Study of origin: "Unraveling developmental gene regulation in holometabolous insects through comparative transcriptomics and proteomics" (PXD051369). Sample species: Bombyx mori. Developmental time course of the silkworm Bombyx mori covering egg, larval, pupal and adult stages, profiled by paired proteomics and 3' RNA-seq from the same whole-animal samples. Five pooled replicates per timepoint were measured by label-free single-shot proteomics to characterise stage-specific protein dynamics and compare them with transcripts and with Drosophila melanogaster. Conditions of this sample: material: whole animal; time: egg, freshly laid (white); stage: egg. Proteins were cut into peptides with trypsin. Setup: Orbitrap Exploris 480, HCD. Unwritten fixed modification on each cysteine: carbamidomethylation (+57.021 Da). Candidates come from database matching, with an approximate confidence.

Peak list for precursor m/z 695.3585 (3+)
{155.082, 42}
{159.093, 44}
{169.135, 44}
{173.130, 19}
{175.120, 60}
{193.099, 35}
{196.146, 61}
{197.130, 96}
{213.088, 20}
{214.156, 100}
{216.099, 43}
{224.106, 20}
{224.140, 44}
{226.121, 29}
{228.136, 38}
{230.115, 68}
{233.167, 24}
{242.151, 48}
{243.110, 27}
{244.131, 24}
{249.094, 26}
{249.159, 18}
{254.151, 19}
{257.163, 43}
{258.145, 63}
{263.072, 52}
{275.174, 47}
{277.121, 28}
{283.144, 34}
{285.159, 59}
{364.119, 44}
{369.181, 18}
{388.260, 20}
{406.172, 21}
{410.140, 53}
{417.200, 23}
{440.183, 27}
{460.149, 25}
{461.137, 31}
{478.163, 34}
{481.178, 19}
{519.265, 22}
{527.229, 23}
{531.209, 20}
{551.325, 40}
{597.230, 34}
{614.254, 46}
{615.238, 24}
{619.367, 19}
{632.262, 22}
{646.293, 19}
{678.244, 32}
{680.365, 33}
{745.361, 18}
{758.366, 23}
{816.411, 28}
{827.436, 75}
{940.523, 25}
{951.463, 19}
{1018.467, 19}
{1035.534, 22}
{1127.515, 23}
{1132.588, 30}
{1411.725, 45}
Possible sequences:
  QLMGDKPGTSEIFEYIQK (confidence 90%)
Molecular formula: C93H146N22O30S
Share of listed intensity explained: 30%
Bond coverage: 8 of 17
From protein: TROVE domain-containing protein (A0A8R1WIG7)
Protein positions: 196-213
Measured neutral mass: 2083.054 Da
Order taken from the database: Q1-L2, M3-K6, P7-E11, Q17-K18
Peak assignments:
{155.082, 42} <unknown>
{159.093, 44} <unknown>
{169.135, 44} <unknown>
{173.130, 19} <unknown>
{175.120, 60} <unknown>
{193.099, 35} <unknown>
{196.146, 61} <unknown>
{197.130, 96} <unknown>
{213.088, 20} <unknown>
{214.156, 100} <a2>
{216.099, 43} <unknown>
{224.106, 20} <unknown>
{224.140, 44} <b2-18>
{226.121, 29} <unknown>
{228.136, 38} <unknown>
{230.115, 68} <unknown>
{233.167, 24} <unknown>
{242.151, 48} <b2>
{243.110, 27} <unknown>
{244.131, 24} <unknown>
{249.094, 26} <unknown>
{249.159, 18} <unknown>
{254.151, 19} <unknown>
{257.163, 43} <y2-18>
{258.145, 63} <y2-17>
{263.072, 52} <unknown>
{275.174, 47} <y2>
{277.121, 28} <unknown>
{283.144, 34} <unknown>
{285.159, 59} <unknown>
{364.119, 44} <unknown>
{369.181, 18} <unknown>
{388.260, 20} <y3>
{406.172, 21} <unknown>
{410.140, 53} <unknown>
{417.200, 23} <unknown>
{440.183, 27} <int FEY>
{460.149, 25} <unknown>
{461.137, 31} <unknown>
{478.163, 34} <unknown>
{481.178, 19} <unknown>
{519.265, 22} <unknown>
{527.229, 23} <b5-18>
{531.209, 20} <unknown>
{551.325, 40} <y4>
{597.230, 34} <unknown>
{614.254, 46} <unknown>
{615.238, 24} <unknown>
{619.367, 19} <unknown>
{632.262, 22} <unknown>
{646.293, 19} <unknown>
{678.244, 32} <unknown>
{680.365, 33} <y5>
{745.361, 18} <unknown>
{758.366, 23} <b14-18^2>
{816.411, 28} <unknown>
{827.436, 75} <y6>
{940.523, 25} <y7>
{951.463, 19} <unknown>
{1018.467, 19} <unknown>
{1035.534, 22} <unknown>
{1127.515, 23} <b11-17>
{1132.588, 30} <unknown>
{1411.725, 45} <y12>